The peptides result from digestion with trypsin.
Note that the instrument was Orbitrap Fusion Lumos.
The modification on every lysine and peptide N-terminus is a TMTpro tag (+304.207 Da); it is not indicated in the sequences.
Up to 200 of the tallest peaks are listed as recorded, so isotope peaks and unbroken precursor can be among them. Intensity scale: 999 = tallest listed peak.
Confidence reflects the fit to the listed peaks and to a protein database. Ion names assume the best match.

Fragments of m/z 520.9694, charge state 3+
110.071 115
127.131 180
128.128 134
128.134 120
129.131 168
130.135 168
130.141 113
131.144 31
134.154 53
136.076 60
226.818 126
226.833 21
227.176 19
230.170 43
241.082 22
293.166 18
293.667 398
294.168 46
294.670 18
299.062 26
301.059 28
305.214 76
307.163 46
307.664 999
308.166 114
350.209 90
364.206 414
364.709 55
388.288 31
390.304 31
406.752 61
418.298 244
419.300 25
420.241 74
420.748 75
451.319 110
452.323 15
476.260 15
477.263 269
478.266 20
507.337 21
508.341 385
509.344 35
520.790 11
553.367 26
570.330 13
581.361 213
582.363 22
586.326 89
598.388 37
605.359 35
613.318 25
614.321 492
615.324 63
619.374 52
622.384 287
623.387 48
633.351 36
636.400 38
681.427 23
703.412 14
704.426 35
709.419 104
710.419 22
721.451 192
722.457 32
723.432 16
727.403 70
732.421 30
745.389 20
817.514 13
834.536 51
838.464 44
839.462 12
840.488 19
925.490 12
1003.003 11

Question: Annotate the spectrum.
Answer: 451.319 -> y1, 508.341 -> y2, 636.400 -> y3, 723.432 -> y4, 418.298 -> b1, 581.361 -> b2, 709.419 -> b3, 838.464 -> b4, 925.490 -> b5, 619.374 -> y3-NH3, 390.304 -> a1, 553.367 -> a2, 681.427 -> a3, 136.076 -> imm(Y), 305.214 -> whole tag, 127.131 -> tag reporter, 128.128 -> tag reporter, 128.134 -> tag reporter, 129.131 -> tag reporter, 130.135 -> tag reporter, 130.141 -> tag reporter, 131.144 -> tag reporter, 134.154 -> tag reporter, 419.300 -> b1 iso1, 452.323 -> y1 iso1, 509.344 -> y2 iso1, 582.363 -> b2 iso1, 710.419 -> b3 iso1, 839.462 -> b4 iso1

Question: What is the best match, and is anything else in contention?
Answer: {"LYQESQGK": "high"}
Further peaks fit a co-eluting peptide: DGHLIVNGK/3 at m/z 520.98, with 477.263 -> b2, 614.321 -> b3, 622.384 -> y3, 721.451 -> y4, 727.403 -> b4, 834.536 -> y5, 840.488 -> b5